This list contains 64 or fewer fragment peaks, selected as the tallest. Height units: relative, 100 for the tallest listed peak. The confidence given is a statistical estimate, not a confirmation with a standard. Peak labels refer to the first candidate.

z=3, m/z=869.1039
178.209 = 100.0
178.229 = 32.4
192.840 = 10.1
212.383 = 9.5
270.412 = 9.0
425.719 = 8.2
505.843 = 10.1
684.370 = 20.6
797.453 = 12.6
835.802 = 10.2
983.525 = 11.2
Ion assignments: 684.370 is y(6) | 797.453 is y(7) | 983.525 is y(8)
Likeliest peptide: ETFIDSGVMSAIK(+114.04)EWLSPLPDR [toss-up]

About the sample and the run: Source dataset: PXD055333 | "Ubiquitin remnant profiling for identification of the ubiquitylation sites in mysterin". Sample from Homo sapiens. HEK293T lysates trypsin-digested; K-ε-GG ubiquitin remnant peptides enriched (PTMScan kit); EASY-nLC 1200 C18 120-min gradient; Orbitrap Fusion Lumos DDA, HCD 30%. Conditions of this sample: strain: HEK293T; material: cells; genotype: mysterin RING finger mutant (H4014N) overexpression; extract: K-ε-GG ubiquitin remnant peptide enrichment. The proteins had been digested by trypsin. These are HCD spectra acquired on Orbitrap Fusion Lumos.